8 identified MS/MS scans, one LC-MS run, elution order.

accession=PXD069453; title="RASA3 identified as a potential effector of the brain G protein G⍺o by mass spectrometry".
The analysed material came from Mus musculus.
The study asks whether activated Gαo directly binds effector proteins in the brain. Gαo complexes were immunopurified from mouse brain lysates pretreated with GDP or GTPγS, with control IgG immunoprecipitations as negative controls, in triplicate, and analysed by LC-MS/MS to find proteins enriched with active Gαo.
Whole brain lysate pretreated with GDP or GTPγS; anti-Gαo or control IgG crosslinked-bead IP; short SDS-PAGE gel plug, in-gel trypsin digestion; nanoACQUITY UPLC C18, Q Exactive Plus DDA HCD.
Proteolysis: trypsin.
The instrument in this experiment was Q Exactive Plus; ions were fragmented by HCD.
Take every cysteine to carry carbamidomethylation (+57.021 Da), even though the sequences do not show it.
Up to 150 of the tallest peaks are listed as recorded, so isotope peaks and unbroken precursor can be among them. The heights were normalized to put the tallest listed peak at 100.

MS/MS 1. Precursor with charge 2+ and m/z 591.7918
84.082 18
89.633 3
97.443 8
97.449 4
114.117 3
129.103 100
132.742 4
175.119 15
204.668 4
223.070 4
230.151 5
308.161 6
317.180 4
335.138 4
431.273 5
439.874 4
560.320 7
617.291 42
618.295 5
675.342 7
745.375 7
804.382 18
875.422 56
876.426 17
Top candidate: KYSEQGDSLR (90%)
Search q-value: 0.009
Identified fragments: 175.119 y1 +R | 675.342 y6 | 804.382 y7 +E | 84.082 K-NH3 immonium

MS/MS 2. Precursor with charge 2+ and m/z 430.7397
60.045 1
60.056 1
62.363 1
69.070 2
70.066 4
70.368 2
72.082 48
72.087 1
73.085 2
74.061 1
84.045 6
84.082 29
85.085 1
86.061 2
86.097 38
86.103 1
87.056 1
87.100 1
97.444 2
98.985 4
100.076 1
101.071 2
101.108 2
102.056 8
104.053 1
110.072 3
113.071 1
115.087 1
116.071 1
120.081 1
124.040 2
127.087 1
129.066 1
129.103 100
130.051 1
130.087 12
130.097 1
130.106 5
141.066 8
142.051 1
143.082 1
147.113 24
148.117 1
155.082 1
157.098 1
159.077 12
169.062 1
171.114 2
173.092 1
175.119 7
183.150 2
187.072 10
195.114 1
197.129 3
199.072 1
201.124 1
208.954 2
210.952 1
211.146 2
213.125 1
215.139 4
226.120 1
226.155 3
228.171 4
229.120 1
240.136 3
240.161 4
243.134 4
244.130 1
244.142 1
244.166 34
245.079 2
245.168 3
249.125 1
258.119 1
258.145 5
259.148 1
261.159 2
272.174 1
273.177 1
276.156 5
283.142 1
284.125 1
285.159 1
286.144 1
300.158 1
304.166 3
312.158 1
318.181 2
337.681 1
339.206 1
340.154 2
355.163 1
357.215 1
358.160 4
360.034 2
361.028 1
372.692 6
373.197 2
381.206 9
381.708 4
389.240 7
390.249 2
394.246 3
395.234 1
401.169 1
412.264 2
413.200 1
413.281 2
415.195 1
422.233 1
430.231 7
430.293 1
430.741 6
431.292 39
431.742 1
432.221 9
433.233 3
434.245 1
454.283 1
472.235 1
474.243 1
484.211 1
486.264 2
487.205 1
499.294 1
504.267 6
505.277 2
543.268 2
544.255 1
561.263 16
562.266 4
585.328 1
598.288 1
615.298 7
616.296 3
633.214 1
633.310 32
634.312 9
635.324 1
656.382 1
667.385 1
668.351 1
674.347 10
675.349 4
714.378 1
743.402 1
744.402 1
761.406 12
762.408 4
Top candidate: VKEDLEK (99%)
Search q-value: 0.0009
Identified fragments: 147.113 y1 +K | 276.156 y2 +E | 389.240 y3 +L | 504.267 y4 +D | 633.310 y5 +E | 761.406 y6 +K | 381.206 y6++ | 228.171 b2 +VK | 357.215 b3 +E | 585.328 b5 +DL | 129.103 y1-H2O | 130.087 y1-NH3 | 258.145 y2-H2O | 615.298 y5-H2O | 372.692 y6-NH3++ | 211.146 b2-NH3 | 339.206 b3-H2O | 430.741 precursor++ | 201.124 DL-CO internal | 215.139 LE-CO internal | 229.120 DL internal | 243.134 LE internal | 245.079 ED internal | 358.160 EDL internal | 487.205 EDLE internal | 72.082 V immonium | 84.045 E-H2O immonium | 84.082 K-NH3 immonium | 86.097 L/I immonium | 101.108 K immonium | 102.056 E immonium | 73.085 V immonium 13C | 85.085 K-NH3 immonium 13C | 87.100 L/I immonium 13C | 148.117 y1 13C | 259.148 y2-H2O 13C | 373.197 y6-NH3++ 13C | 381.708 y6++ 13C | 616.296 y5-H2O 13C | 634.312 y5 13C | 762.408 y6 13C

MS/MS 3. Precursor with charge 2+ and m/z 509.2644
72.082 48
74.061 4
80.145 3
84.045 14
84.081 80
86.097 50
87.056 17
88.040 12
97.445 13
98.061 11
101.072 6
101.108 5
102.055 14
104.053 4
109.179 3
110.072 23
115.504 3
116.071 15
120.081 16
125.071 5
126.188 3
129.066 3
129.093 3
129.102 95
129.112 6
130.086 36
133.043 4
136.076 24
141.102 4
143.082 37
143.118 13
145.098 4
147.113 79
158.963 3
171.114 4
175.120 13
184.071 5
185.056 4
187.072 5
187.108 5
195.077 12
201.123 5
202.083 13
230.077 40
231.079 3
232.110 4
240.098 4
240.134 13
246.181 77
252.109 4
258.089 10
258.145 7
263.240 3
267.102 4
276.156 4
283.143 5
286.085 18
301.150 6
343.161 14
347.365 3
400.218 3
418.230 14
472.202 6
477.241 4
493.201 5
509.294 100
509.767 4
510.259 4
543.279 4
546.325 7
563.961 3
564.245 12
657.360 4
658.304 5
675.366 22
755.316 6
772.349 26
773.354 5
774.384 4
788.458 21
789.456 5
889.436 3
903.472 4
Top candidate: NDLEKGDVK (99%)
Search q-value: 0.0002 | Taxon: Mus musculus
Identified fragments: 147.113 y1 +K | 246.181 y2 +V | 418.230 y4 +GD | 546.325 y5 +K | 675.366 y6 +E | 788.458 y7 +L | 903.472 y8 +D | 230.077 b2 +ND | 343.161 b3 +L | 472.202 b4 +E | 772.349 b7 +KGD | 129.102 y1-H2O | 130.086 y1-NH3 | 400.218 y4-H2O | 657.360 y6-H2O | 755.316 b7-NH3 | 87.056 a1 | 202.083 a2 | 240.134 EK-H2O internal | 258.145 EK internal | 301.150 KGD internal | 72.082 V immonium | 84.045 E-H2O immonium | 84.081 K-NH3 immonium | 86.097 L/I immonium | 88.040 D immonium | 101.108 K immonium | 102.055 E immonium | 231.079 b2 13C | 773.354 b7 13C | 789.456 y7 13C

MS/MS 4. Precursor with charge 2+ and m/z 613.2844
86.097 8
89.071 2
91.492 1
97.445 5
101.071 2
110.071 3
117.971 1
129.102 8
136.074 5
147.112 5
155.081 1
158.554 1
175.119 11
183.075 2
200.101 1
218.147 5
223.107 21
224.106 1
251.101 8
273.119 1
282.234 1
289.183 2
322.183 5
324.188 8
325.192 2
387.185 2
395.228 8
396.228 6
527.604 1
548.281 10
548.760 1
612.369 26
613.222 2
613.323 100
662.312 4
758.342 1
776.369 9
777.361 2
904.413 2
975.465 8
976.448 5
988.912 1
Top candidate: SYAQNNPEFR (99%)
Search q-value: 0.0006 | Taxon: Mus musculus
Identified fragments: 175.119 y1 +R | 322.183 y2 +F | 548.281 y4 +PE | 662.312 y5 +N | 776.369 y6 +N | 904.413 y7 +Q | 975.465 y8 +A | 251.101 b2 +SY | 758.342 y6-H2O | 223.107 a2 | 200.101 AQ internal | 101.071 Q immonium | 136.074 Y immonium

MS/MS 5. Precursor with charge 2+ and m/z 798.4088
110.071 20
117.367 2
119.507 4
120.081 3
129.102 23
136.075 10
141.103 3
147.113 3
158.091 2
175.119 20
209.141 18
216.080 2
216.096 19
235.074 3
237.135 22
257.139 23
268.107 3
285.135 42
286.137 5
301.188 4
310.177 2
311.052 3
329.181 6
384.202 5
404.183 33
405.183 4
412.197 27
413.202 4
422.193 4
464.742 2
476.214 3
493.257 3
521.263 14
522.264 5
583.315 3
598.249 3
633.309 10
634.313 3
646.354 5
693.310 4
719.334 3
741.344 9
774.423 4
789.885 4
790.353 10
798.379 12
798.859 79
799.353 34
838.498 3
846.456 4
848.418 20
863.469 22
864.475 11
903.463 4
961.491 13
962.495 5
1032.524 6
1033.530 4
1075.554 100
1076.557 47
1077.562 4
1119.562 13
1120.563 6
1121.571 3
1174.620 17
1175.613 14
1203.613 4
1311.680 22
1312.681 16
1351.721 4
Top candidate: HFHVPDQGINIYR (90%)
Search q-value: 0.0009 | Taxon: Mus musculus
Identified fragments: 175.119 y1 +R | 863.469 y7 | 1075.554 y9 +PD | 1174.620 y10 +V | 1311.680 y11 +H | 285.135 b2 +HF | 422.193 b3 +H | 521.263 b4 +V | 158.091 y1-NH3 | 404.183 b3-H2O | 257.139 a2 | 209.141 HV-CO internal | 237.135 HV internal | 384.202 FHV internal | 110.071 H immonium | 120.081 F immonium | 136.075 Y immonium | 286.137 b2 13C | 405.183 b3-H2O 13C | 522.264 b4 13C | 864.475 y7 13C | 1076.557 y9 13C | 1077.562 y9 13C2 | 1312.681 y11 13C

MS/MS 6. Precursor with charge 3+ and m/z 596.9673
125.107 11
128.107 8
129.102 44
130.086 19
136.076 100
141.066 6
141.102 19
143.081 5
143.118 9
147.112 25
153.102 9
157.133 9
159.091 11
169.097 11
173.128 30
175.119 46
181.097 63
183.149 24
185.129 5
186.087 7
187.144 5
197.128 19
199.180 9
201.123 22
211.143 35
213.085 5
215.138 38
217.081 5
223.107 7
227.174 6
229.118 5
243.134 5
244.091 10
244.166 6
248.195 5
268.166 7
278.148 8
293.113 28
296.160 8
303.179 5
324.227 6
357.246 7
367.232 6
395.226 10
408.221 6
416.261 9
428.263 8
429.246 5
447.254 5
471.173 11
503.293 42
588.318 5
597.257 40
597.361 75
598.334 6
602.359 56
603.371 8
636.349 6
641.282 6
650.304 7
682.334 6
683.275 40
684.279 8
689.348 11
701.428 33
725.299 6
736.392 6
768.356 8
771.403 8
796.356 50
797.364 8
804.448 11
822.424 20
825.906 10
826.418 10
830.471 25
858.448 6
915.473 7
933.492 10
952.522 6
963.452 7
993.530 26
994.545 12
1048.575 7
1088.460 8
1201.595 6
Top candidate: GHSSAGDAIYEVVSLQR (99%)
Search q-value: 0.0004 | Taxon: Mus musculus
Identified fragments: 175.119 y1 +R | 303.179 y2 +Q | 416.261 y3 +L | 503.293 y4 +S | 602.359 y5 +V | 701.428 y6 +V | 830.471 y7 +E | 993.530 y8 +Y | 683.275 b8 | 796.356 b9 +I | 1088.460 b11 +YE | 768.356 a9 | 244.091 AGD internal | 136.076 Y immonium | 684.279 b8 13C | 797.364 b9 13C

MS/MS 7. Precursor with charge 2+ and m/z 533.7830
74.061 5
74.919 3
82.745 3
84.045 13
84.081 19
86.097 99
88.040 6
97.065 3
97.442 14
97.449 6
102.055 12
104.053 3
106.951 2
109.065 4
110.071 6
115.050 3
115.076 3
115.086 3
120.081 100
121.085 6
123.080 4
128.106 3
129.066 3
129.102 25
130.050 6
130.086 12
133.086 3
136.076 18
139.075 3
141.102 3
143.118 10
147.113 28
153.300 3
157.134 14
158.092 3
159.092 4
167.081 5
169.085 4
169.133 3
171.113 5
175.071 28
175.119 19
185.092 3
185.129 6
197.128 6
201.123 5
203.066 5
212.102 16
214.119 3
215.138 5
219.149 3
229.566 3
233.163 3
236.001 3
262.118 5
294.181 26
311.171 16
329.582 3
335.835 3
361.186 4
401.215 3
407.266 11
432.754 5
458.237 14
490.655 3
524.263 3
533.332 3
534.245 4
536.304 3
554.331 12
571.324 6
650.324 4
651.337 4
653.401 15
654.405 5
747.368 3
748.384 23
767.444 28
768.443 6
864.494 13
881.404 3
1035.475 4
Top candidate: DSPNVFLFK (99%)
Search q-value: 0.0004 | Taxon: Mus musculus
Identified fragments: 147.113 y1 +K | 294.181 y2 +F | 407.266 y3 +L | 554.331 y4 +F | 653.401 y5 +V | 767.444 y6 +N | 864.494 y7 +P | 432.754 y7++ | 203.066 b2 +DS | 129.102 y1-H2O | 130.086 y1-NH3 | 88.040 a1 | 175.071 a2 | 167.081 SP-H2O internal | 185.092 SP internal | 212.102 PN internal | 214.119 NV internal | 311.171 PNV internal | 361.186 NVF internal | 458.237 PNVF internal | 571.324 PNVFL internal | 84.081 K-NH3 immonium | 86.097 L/I immonium | 120.081 F immonium | 121.085 F immonium 13C | 654.405 y5 13C | 768.443 y6 13C

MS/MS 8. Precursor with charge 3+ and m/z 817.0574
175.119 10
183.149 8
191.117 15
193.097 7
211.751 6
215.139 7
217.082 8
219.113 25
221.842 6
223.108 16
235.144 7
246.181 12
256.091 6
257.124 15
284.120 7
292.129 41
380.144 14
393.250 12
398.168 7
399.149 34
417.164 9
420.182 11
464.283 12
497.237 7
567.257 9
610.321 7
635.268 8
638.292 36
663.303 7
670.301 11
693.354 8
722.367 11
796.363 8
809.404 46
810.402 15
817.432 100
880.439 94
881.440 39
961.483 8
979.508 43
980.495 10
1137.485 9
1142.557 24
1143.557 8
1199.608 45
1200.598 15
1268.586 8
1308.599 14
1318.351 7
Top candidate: AFYQQPDADTIGYVASEEAFVK (99%)
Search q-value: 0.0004 | Taxon: Mus musculus
Identified fragments: 246.181 y2 +VK | 393.250 y3 +F | 464.283 y4 +A | 722.367 y6 +EE | 809.404 y7 +S | 880.439 y8 +A | 979.508 y9 +V | 219.113 b2 +AF | 638.292 b5 +YQQ | 1137.485 b10 | 191.117 a2 | 215.139 TI internal | 217.082 DT internal | 257.124 QQ internal | 292.129 YQ internal | 399.149 PDAD internal | 417.164 ASEE internal | 567.257 FYQQ internal | 810.402 y7 13C | 881.440 y8 13C